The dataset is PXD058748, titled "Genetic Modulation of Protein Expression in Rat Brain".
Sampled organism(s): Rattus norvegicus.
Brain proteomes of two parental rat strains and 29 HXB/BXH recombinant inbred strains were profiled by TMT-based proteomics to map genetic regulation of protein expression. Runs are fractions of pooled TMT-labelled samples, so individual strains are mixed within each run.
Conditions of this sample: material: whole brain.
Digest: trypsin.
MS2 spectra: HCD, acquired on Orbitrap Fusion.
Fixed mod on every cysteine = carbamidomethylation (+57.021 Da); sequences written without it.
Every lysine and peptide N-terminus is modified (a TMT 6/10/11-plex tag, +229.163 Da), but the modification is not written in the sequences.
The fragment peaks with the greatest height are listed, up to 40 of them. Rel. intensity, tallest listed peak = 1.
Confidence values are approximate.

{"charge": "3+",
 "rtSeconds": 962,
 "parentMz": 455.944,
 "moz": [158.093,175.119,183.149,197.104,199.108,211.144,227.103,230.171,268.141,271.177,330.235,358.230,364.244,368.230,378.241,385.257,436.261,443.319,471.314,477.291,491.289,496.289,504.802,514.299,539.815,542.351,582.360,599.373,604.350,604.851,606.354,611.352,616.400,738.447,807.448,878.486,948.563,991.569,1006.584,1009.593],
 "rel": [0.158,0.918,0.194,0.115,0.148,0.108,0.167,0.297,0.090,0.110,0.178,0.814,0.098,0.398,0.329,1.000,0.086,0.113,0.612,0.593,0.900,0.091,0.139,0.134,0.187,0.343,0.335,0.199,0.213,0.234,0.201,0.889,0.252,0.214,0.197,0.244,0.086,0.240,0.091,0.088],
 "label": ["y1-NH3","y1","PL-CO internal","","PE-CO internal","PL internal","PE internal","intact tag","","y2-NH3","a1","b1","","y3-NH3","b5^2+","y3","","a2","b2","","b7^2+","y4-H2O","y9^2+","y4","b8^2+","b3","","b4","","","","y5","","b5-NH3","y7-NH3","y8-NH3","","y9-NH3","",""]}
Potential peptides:
1. QLAGRPEPLR - almost certain
PTMs: only the fixed ones; Molecular formula: C57[13C]4H105N18[15N]O16; Monoisotopic mass: 1364.8091 Da; Bonds covered: 9 of 9; Source protein: Protein tweety homolog (Ttyh3, A0A0G2K0W3); Position in protein: 157-166; Organism: Rattus norvegicus; Precursor neutral mass: 1364.810 Da; Residues the ladder does not order: none